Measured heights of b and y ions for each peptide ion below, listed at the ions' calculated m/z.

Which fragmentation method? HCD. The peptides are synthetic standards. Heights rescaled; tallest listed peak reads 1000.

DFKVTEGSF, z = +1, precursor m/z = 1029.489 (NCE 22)
-----
(391.20) 208 (b3)
(490.27) 1000 (b4)
(540.23) 88 (y5)
(591.31) 445 (b5)
(639.30) 261 (y6)
(720.36) 991 (b6)
(767.39) 302 (y7)
(777.38) 363 (b7)
(864.41) 755 (b8)
(914.46) 437 (y8)
-----

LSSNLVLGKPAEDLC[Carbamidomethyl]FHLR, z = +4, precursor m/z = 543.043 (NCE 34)
-----
(175.12) 378 (y1)
(201.12) 416 (b2)
(213.13) 43 (y3^2)
(286.67) 51 (y4^2)
(288.20) 151 (y2)
(366.68) 88 (y5^2)
(402.20) 289 (b4)
(419.87) 132 (y10^3)
(423.23) 112 (y6^2)
(425.26) 215 (y3)
(515.28) 173 (b5)
(519.27) 128 (y13^3)
(545.26) 61 (y8^2)
(552.30) 104 (y14^3)
(572.33) 273 (y4)
(580.78) 113 (y9^2)
(614.35) 199 (b6)
(629.31) 1000 (y10^2)
(693.35) 206 (y11^2)
(721.86) 443 (y12^2)
(727.43) 48 (b7)
(732.36) 300 (y5)
(778.41) 662 (y13^2)
(827.94) 329 (y14^2)
(845.45) 163 (y6)
(884.48) 115 (y15^2)
(960.47) 130 (y7)
(1089.51) 84 (y8)
(1160.55) 87 (y9)
(1257.60) 595 (y10)
-----

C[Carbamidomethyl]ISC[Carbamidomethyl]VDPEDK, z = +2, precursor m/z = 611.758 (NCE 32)
-----
(147.11) 46 (y1)
(262.14) 214 (y2)
(274.12) 267 (b2)
(361.15) 91 (b3)
(391.18) 29 (y3)
(488.24) 1000 (y4)
(521.18) 19 (b4)
(603.26) 213 (y5)
(620.25) 8 (b5)
(702.33) 120 (y6)
(735.28) 24 (b6)
(862.36) 154 (y7)
(949.39) 961 (y8)
(1062.48) 38 (y9)
-----

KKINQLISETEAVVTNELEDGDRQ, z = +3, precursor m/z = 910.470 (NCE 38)
-----
(129.10) 199 (b2^2)
(147.08) 154 (y1)
(257.20) 63 (b2)
(303.18) 426 (y2)
(370.28) 93 (b3)
(418.20) 32 (y3)
(475.23) 1000 (y4)
(484.32) 36 (b4)
(527.82) 30 (b9^2)
(578.34) 69 (b10^2)
(590.25) 275 (y5)
(612.38) 109 (b5)
(642.86) 102 (b11^2)
(678.38) 114 (b12^2)
(719.30) 292 (y6)
(725.47) 204 (b6)
(777.45) 33 (b14^2)
(832.38) 400 (y7)
(838.55) 244 (b7)
(925.58) 62 (b8)
(961.42) 176 (y8)
(1054.63) 89 (b9)
(1075.47) 281 (y9)
(1155.67) 53 (b10)
(1176.51) 448 (y10)
(1275.58) 273 (y11)
(1284.72) 47 (b11)
(1355.75) 43 (b12)
(1374.65) 61 (y12)
(1454.82) 30 (b13)
-----

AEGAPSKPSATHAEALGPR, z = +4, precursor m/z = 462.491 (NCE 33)
-----
(175.12) 130 (y1)
(201.09) 242 (b2)
(258.11) 124 (b3)
(272.17) 56 (y2)
(329.19) 113 (y3)
(402.88) 65 (y12^3)
(425.73) 226 (y8^2)
(442.28) 59 (y4)
(445.58) 32 (y13^3)
(506.94) 553 (y15^3)
(511.77) 73 (y10^2)
(513.31) 150 (y5)
(549.63) 65 (y17^3)
(555.29) 161 (y11^2)
(567.78) 47 (b12^2)
(592.64) 128 (y18^3)
(603.81) 1000 (y12^2)
(642.36) 333 (y6)
(667.86) 128 (y13^2)
(711.38) 130 (y14^2)
(713.39) 432 (y7)
(759.90) 132 (y15^2)
(850.45) 116 (y8)
(951.50) 53 (y9)
(1206.62) 63 (y12)
-----

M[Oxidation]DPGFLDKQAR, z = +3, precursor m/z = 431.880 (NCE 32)
-----
(175.12) 376 (y1)
(187.61) 15 (y3^2)
(246.16) 276 (y2)
(251.66) 151 (y4^2)
(263.07) 192 (b2)
(309.17) 95 (y5^2)
(360.12) 30 (b3)
(365.71) 176 (y6^2)
(374.21) 594 (y3)
(439.25) 207 (y7^2)
(467.76) 565 (y8^2)
(502.31) 564 (y4)
(516.29) 1000 (y9^2)
(564.21) 15 (b5)
(573.80) 43 (y10^2)
(617.34) 697 (y5)
(730.42) 342 (y6)
(877.49) 124 (y7)
(934.51) 253 (y8)
-----

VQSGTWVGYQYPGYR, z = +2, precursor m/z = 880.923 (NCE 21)
-----
(175.12) 55 (y1)
(228.13) 385 (b2)
(315.17) 99 (b3)
(338.18) 12 (y2)
(372.19) 30 (b4)
(395.20) 36 (y3)
(473.24) 91 (b5)
(492.26) 701 (y4)
(644.81) 10 (y10^2)
(655.32) 304 (y5)
(659.31) 182 (b6)
(723.84) 7 (y12^2)
(758.38) 306 (b7)
(767.36) 181 (y13^2)
(783.38) 183 (y6)
(815.40) 45 (b8)
(831.39) 66 (y14^2)
(946.44) 142 (y7)
(978.47) 56 (b9)
(1003.46) 1000 (y8)
(1102.53) 360 (y9)
(1106.53) 77 (b10)
(1269.59) 144 (b11)
(1288.61) 199 (y10)
(1366.64) 7 (b12)
(1389.66) 44 (y11)
(1446.68) 75 (y12)
(1533.71) 279 (y13)
(1586.73) 17 (b14)
-----